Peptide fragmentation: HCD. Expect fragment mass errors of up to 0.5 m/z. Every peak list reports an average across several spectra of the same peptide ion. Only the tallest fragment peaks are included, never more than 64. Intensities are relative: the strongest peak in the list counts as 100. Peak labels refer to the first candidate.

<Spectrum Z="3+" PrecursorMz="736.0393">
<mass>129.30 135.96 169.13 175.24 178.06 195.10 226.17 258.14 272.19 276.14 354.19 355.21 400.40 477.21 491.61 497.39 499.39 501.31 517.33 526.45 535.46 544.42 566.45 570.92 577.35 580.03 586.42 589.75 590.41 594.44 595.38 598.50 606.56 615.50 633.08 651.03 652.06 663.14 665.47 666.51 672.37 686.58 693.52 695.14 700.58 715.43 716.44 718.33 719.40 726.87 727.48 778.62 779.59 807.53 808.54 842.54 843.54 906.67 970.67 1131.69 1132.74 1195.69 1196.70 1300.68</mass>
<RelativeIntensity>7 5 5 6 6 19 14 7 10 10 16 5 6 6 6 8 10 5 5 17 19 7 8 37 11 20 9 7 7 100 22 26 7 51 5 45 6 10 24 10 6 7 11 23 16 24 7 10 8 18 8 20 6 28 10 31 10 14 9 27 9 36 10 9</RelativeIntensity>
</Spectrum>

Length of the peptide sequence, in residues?
It has 23 residues.

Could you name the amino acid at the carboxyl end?
Arginine [R].

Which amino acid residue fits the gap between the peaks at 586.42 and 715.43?
Observed difference: 129.01. Matching residue: glutamate (E). Residue mass: 129.04.

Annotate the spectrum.
m/z 175.24: y1
m/z 400.40: y4
m/z 497.39: y5
m/z 594.44: y6
m/z 665.47: y7
m/z 807.53: y9
m/z 906.67: y10
m/z 258.14: b4++
m/z 586.42: b5
m/z 715.43: b6
m/z 544.42: b10++
m/z 580.03: b11++
m/z 615.50: b12++
m/z 1300.68: b13
m/z 651.03: b13++
m/z 700.58: b14++
m/z 577.35: y6-NH3
m/z 570.92: b11-H2O++
m/z 606.56: b12-H2O++
m/z 726.87: b15-H2O++
m/z 129.30: a1
m/z 226.17: a2
m/z 595.38: y6 13C
m/z 666.51: y7 13C
m/z 716.44: b6 13C
m/z 808.54: y9 13C

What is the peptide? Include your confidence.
{"RPC(+57.02)TAEPSTSAAAVAAAPPPGAR": "near certain, 99%"}

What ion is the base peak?
mz=594.44; ion=y6; description=the last 6 residues (PPPGAR), charge 1+

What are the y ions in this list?
y1, y4, y5, y6, y7, y9 and y10.

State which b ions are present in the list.
b4, b5, b6, b10, b11, b12, b13 and b14.